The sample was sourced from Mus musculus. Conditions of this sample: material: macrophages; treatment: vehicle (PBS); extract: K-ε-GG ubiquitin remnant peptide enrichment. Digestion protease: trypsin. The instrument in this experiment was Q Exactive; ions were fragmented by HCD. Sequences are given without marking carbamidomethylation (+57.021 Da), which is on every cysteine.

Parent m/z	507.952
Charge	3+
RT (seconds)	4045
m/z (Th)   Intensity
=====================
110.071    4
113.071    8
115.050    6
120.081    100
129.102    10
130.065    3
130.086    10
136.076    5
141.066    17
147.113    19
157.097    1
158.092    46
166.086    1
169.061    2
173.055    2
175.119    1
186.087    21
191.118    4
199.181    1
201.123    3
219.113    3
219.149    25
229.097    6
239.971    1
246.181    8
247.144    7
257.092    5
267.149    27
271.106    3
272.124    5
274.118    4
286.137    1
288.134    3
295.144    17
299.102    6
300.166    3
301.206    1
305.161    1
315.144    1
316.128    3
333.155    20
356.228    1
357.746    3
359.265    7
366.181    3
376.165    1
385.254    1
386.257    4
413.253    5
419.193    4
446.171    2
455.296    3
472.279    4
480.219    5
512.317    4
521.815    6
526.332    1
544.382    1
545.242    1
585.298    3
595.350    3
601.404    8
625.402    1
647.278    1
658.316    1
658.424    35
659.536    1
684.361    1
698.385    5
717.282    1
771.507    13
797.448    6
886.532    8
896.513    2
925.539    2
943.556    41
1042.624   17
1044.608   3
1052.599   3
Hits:
  NAFFVGDLGK[+114.0429]IVK - confident
Calculated monoisotopic mass: 1520.8351 Da | Share of listed intensity explained: 81% | Bond coverage: 11 of 12 | From protein: Antizyme inhibitor 1 (Azin1, O35484) | Position in protein: 38-50 | Protein's organism: Mus musculus | Neutral mass: 1520.834 Da | Order taken from the database: N1-A2
What each peak is: 120.081 = imm(F) | 129.102 = y1-H2O | 130.086 = y1-NH3 | 147.113 = y1 | 157.097 = internal-VG | 158.092 = a2 | 169.061 = b2-NH3 | 173.055 = internal-GD | 186.087 = b2 | 191.118 = internal-AF-CO | 219.113 = internal-AF | 219.149 = internal-FV-CO | 246.181 = y2 | 247.144 = internal-FV | 267.149 = internal-FF-CO | 272.124 = internal-VGD | 286.137 = internal-GDL | 295.144 = internal-FF | 300.166 = internal-GK[+114.0429] | 301.206 = y4++ | 305.161 = a3 | 315.144 = b3-H2O | 316.128 = b3-NH3 | 333.155 = b3 | 356.228 = internal-K[+114.0429]I | 359.265 = y3 | 366.181 = internal-AFF | 386.257 = y6++ | 413.253 = internal-LGK[+114.0429] | 419.193 = internal-FVGD | 455.296 = internal-K[+114.0429]IV | 472.279 = y8++ | 480.219 = b4 | 512.317 = internal-GK[+114.0429]IV | 521.815 = y9++ | 526.332 = internal-LGK[+114.0429]I | 595.350 = y10++ | 601.404 = y4 | 658.424 = y5 | 771.507 = y6 | 886.532 = y7 | 925.539 = y8-H2O | 943.556 = y8 | 1042.624 = y9